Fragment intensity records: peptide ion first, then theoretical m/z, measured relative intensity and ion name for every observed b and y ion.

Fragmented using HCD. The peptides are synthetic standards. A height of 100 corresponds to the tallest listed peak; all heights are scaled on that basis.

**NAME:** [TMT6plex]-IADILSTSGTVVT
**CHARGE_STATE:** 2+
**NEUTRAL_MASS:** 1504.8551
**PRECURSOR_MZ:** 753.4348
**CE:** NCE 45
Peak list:
120.066 2 y1
219.134 4 y2
343.254 13 b1
414.291 8 b2
529.318 100 b3
642.402 78 b4
755.486 33 b5
842.518 11 b6
943.566 2 b7
1087.620 1 b9

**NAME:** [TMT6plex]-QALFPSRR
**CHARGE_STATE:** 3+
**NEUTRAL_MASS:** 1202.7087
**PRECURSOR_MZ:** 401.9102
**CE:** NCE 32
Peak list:
120.081 64 immonium F
175.119 41 y1
258.156 36 y4^2
331.220 2 y2
331.690 12 y5^2
358.229 30 b1
388.232 2 y6^2
418.252 7 y3
423.751 7 y7^2
429.266 100 b2
515.305 49 y4
542.350 81 b3
662.373 7 y5
689.418 15 b4
775.457 2 y6
846.494 2 y7
873.503 2 b6

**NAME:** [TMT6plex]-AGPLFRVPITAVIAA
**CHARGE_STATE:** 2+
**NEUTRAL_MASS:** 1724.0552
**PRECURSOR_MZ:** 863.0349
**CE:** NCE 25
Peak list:
161.092 1 y2
274.176 3 y3
301.207 4 b1
358.229 2 b2
590.874 2 b9^2
641.398 2 b10^2
676.916 11 b11^2
726.450 57 b12^2
782.992 100 b13^2
818.511 78 b14^2
970.604 1 b7
1180.740 1 b9
1352.825 2 b11
1424.862 2 y14
1451.894 3 b12

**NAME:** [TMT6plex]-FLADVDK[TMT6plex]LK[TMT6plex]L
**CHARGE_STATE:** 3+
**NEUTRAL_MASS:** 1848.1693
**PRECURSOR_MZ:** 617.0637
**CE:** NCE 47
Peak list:
377.239 100 b1
480.355 28 y4^2
489.360 43 y2
490.323 44 b2
537.868 3 y5^2
561.360 34 b3
587.402 13 y6^2
602.444 20 y3
624.374 5 b7^2
644.916 3 y7^2
676.387 80 b4
680.434 7 y8^2
680.916 6 b8^2
775.455 14 b5
890.482 36 b6
959.702 4 y4
1074.729 2 y5

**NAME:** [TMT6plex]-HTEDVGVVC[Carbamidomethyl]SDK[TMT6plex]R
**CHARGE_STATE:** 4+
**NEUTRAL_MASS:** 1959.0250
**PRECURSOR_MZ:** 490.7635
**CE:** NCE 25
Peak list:
234.642 4 b2^2
266.692 15 y2^2
299.163 14 b3^2
331.850 2 y6^3
356.677 46 b4^2
367.229 9 b1
367.722 1 y4^2
406.211 8 b5^2
416.903 2 y9^3
434.722 11 b6^2
447.737 8 y5^2
468.277 3 b2
484.256 3 b7^2
497.271 27 y6^2
532.377 2 y2
546.805 12 y7^2
575.316 100 y8^2
597.319 3 b3
624.850 17 y9^2
682.364 35 y10^2
712.346 18 b4
746.885 4 y11^2
811.415 2 b5
868.436 5 b6
967.505 2 b7

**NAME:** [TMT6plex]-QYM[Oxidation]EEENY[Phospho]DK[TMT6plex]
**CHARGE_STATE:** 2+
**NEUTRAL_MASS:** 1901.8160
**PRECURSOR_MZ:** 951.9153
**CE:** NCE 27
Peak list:
358.229 31 b1
376.276 100 y1
491.303 9 y2
521.292 14 b2
668.328 8 b3
734.332 6 y3
797.370 9 b4
848.375 14 y4
926.413 16 b5
977.418 5 y5
1055.455 10 b6
1106.460 6 y6
1235.503 6 y7
1527.555 36 b9
1545.602 9 y9

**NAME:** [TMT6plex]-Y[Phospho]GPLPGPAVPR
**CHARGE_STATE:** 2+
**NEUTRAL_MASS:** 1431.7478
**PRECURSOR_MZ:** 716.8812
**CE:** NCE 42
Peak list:
175.119 31 y1
272.172 86 y2
347.206 2 y7^2
371.240 15 y3
442.277 4 y4
473.200 37 b1
530.221 33 b2
539.330 21 y5
596.352 11 y6
627.274 13 b3
693.404 75 y7
740.358 100 b4
806.488 3 y8
837.411 2 b5
894.432 36 b6
903.541 15 y9
960.562 26 y10
1062.522 11 b8
1161.591 5 b9

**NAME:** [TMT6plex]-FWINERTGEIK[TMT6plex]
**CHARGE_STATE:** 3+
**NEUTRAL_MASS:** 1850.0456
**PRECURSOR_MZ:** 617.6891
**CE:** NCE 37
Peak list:
245.184 2 y2^2
376.276 100 y1
377.239 61 b1
466.790 75 y6^2
489.360 79 y2
531.311 9 y7^2
538.298 36 b6^2
563.318 78 b2
588.333 15 y8^2
588.822 12 b7^2
644.875 26 y9^2
675.424 73 y4
676.402 73 b3
681.854 53 b9^2
737.914 90 y10^2
776.472 79 y5
790.445 45 b4
919.488 38 b5
1175.658 6 y8
1176.636 3 b7
1288.742 3 y9
1362.700 4 b9
1474.822 2 y10
1475.784 5 b10

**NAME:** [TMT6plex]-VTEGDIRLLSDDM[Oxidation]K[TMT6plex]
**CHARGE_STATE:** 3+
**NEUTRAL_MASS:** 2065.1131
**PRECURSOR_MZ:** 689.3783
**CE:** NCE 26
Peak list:
329.239 1 b1
523.311 3 y2
559.329 1 b3
638.338 2 y3
668.379 100 y9^2
714.898 4 b11^2
731.377 25 b5
772.412 5 b12^2
869.448 1 y13^2